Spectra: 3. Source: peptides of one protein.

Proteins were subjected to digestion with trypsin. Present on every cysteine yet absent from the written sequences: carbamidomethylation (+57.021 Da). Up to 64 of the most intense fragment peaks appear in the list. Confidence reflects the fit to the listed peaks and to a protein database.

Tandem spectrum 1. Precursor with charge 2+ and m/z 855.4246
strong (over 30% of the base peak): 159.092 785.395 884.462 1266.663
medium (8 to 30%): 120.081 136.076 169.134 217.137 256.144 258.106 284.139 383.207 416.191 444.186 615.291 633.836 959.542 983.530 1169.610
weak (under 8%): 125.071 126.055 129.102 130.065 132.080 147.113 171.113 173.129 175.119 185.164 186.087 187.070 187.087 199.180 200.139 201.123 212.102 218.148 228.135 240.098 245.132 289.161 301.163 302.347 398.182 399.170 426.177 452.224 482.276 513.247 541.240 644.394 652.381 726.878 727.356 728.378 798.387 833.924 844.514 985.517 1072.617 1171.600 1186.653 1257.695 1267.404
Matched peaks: {"y(11)": 1266.663, "immonium W": 159.092, "y(8)": 884.462, "y(7)": 785.395, "y(9)": 983.530, "int. WP": 284.139, "y(10)": 1169.610, "b(3)": 258.106, "int. PWV": 383.207, "int. WP-CO": 256.144, "y(11)++": 633.836, "a(4)": 416.191, "y(5)": 615.291, "immonium Y": 136.076, "b(4)": 444.186, "b(2)": 187.070, "b(4)-H2O": 426.177, "y(1)": 175.119, "int. PWVV": 482.276, "y(6)": 728.378, "y(12)++": 726.878, "b(3)-H2O": 240.098, "y(4)": 452.224, "y(3)": 289.161, "a(5)": 513.247, "int. PWVVGL": 652.381, "b(5)": 541.240, "int. GL": 171.113}
Suggested sequence: EGAWPWVVGLYYGGR (prob. 0.99)

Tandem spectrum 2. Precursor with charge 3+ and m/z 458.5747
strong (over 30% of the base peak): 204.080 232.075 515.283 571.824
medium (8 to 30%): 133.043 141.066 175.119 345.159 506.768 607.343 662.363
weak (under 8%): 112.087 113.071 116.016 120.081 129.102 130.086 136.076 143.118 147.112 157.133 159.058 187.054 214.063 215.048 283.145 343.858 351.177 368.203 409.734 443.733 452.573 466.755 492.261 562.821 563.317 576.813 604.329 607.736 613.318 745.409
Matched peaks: {"y(9)++": 515.283, "y(10)++": 571.824, "a(2)": 204.080, "b(2)": 232.075, "y(11)++": 607.343, "a(1)": 133.043, "b(3)": 345.159, "y(9)-NH3++": 506.768, "y(6)": 662.363, "y(1)": 175.119, "immonium Y": 136.076, "y(9)+++": 343.858, "y(8)++": 466.755, "int. PNR": 368.203, "precursor-H2O+++": 452.573, "b(2)-H2O": 214.063, "immonium R-NH3": 112.087, "y(7)++": 409.734}
Suggested sequence: CALPNRPGVYAR (prob. 0.99)

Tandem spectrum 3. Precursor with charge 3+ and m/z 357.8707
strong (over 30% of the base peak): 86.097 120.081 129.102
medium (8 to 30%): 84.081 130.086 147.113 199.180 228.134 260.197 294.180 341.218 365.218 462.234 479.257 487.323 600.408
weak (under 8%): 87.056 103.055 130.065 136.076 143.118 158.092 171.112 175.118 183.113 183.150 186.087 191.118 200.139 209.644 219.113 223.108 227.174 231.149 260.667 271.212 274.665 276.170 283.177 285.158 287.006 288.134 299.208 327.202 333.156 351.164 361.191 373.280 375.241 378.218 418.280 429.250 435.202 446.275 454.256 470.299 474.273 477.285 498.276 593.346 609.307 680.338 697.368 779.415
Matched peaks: {"immonium F": 120.081, "y(1)-H2O": 129.102, "y(1)": 147.113, "immonium K-NH3": 84.081, "y(2)": 294.180, "y(1)-NH3": 130.086, "y(4)-NH3": 462.234, "y(3)": 365.218, "y(4)": 479.257, "immonium N": 87.056, "b(4)": 446.275, "b(2)": 276.170, "int. AFN": 333.156, "b(3)": 375.241, "y(5)-NH3": 609.307, "y(6)": 697.368, "b(4)-NH3": 429.250, "y(8)-NH3++": 454.256, "y(6)-NH3": 680.338, "b(5)": 593.346, "y(3)++": 183.113, "int. KVA": 299.208, "a(4)": 418.280, "y(7)-NH3": 779.415}
Suggested sequence: FKVAFNAFK (prob. 0.99)

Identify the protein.
Enteropeptidase (TMPRSS15, P98073, Homo sapiens).

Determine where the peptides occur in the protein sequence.
FKVAFNAFK (475-483), EGAWPWVVGLYYGGR (793-807), CALPNRPGVYAR (995-1006).

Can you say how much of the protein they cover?
That is 36 of 1019 residues, so 4%.